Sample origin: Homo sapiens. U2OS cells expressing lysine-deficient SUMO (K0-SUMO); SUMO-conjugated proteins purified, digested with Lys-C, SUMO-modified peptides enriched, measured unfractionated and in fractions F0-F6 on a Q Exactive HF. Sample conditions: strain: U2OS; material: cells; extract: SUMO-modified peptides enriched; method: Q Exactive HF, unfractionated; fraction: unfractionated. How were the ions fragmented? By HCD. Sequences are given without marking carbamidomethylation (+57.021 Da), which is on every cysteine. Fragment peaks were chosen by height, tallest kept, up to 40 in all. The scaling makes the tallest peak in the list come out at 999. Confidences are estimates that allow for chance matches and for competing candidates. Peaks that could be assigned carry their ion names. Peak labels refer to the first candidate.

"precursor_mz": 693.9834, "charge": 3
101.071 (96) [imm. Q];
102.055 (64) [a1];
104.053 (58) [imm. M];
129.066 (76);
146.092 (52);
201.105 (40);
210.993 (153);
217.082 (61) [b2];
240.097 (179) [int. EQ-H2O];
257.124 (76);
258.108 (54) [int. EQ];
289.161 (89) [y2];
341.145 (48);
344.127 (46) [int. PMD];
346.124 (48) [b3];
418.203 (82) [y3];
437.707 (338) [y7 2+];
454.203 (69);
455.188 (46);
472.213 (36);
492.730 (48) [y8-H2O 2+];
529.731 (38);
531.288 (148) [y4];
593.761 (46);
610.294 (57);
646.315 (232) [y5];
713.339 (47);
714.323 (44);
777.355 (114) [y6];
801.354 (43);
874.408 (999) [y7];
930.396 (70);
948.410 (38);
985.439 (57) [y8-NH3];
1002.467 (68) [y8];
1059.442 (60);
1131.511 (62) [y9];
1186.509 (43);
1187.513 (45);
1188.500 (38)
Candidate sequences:
* ESEKMKSEEQPMDLENR, 99%
Molecular formula: C83H138N24O34S2
Error: +1.7 ppm
Bond coverage: 10 of 16
Precursor neutral mass: 2078.928 Da
Order not fixed by the main ion series: E1-S2, K4-E8, N16-R17